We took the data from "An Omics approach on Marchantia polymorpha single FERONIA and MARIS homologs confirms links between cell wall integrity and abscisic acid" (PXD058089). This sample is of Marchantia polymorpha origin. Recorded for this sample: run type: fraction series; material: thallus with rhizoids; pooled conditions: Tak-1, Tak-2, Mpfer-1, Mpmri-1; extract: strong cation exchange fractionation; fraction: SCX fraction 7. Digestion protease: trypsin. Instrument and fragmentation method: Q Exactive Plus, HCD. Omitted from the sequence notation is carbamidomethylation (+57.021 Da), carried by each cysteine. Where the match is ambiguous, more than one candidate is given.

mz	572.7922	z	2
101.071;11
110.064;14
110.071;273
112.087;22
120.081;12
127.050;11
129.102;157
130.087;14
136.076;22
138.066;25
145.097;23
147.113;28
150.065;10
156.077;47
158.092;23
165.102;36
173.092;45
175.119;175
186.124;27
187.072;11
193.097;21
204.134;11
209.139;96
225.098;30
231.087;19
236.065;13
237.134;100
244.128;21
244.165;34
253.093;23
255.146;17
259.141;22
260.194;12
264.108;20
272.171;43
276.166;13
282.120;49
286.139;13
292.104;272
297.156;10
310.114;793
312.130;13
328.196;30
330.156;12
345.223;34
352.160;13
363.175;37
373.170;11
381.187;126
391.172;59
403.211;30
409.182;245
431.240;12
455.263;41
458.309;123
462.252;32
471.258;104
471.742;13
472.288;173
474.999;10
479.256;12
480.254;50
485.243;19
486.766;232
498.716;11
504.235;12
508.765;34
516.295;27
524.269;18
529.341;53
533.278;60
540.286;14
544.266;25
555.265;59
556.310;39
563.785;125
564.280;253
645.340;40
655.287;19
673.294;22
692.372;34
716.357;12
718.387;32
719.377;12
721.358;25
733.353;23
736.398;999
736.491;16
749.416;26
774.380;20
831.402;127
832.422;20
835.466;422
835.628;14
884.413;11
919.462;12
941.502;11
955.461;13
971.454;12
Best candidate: GDHVYTPVTR
Assignment confidence: 99%
PTMs: none | Elemental formula: C50H77N15O16 | Calculated mass: 1143.5673 Da | Precursor error: +2.2 ppm | Share of listed intensity explained: 71% | Backbone bonds with an ion: 6 of 9 | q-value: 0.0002
Annotated peaks: 736.40 [y6], 310.11 [b3], 835.47 [y7], 110.07 [imm H], 292.10 [b3-H2O], 564.28 [parent-NH3++], 409.18 [b4], 486.77 [y8++], 175.12 [y1], 472.29 [y4], 381.19 [a4], 563.79 [parent-H2O++], 237.13 [int HV], 209.14 [int HV-CO], 391.17 [b4-H2O], 282.12 [a3], 455.26 [y4-NH3], 556.31 [y5-NH3], 718.39 [y6-H2O], 225.10 [int DH-CO], 253.09 [int DH], 158.09 [y1-NH3], 259.14 [y2-NH3], 673.29 [b6], 112.09 [imm R-NH3], 136.08 [imm Y], 655.29 [b6-H2O], 352.16 [int DHV], 276.17 [y2], 719.38 [y6-NH3]